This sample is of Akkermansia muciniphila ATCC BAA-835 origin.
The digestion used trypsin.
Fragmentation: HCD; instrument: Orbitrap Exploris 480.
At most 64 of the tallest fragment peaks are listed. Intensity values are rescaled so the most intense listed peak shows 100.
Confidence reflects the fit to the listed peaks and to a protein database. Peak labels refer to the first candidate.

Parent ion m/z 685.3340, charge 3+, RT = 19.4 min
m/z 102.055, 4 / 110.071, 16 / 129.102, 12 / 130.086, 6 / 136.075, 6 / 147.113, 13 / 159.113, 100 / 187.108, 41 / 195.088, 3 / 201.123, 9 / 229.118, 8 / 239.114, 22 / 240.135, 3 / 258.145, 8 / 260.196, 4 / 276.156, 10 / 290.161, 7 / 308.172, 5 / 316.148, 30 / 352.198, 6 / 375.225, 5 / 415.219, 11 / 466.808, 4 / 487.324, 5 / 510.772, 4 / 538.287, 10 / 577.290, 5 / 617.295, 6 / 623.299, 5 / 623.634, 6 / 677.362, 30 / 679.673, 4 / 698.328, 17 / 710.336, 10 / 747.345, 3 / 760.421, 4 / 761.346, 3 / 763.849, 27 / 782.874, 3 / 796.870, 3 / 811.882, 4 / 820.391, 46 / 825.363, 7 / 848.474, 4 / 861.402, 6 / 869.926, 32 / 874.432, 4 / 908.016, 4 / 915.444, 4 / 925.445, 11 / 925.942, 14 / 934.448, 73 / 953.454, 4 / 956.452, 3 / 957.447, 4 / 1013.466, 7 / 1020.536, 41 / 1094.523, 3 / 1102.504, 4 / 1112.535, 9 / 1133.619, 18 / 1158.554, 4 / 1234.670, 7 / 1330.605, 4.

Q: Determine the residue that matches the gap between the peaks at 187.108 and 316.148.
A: Observed difference: 129.040. Matching residue: glutamate (E). Residue mass: 129.043.

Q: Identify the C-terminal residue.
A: Lysine (K)

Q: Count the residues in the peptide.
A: Its length is 18 residues.

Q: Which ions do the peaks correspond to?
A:
- 147.113: y1
- 276.156: y2
- 375.225: y3
- 538.287: y4
- 710.336: y6
- 825.363: y7
- 953.454: y8
- 698.328: y12²⁺
- 763.849: y13²⁺
- 820.391: y14²⁺
- 869.926: y15²⁺
- 934.448: y16²⁺
- 623.299: y16³⁺
- 187.108: b2
- 316.148: b3
- 415.219: b4
- 129.102: y1-H2O
- 130.086: y1-NH3
- 258.145: y2-H2O
- 811.882: y14-NH3²⁺
- 925.445: y16-H2O²⁺
- 925.942: y16-NH3²⁺
- 159.113: a2
- 201.123: internal VE-CO
- 229.118: internal VE
- 102.055: imm. E
- 136.075: imm. Y
- 623.634: y16³⁺+i

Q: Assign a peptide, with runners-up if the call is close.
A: SVEVLMGRNDKDGDYVEK, near certain, 99%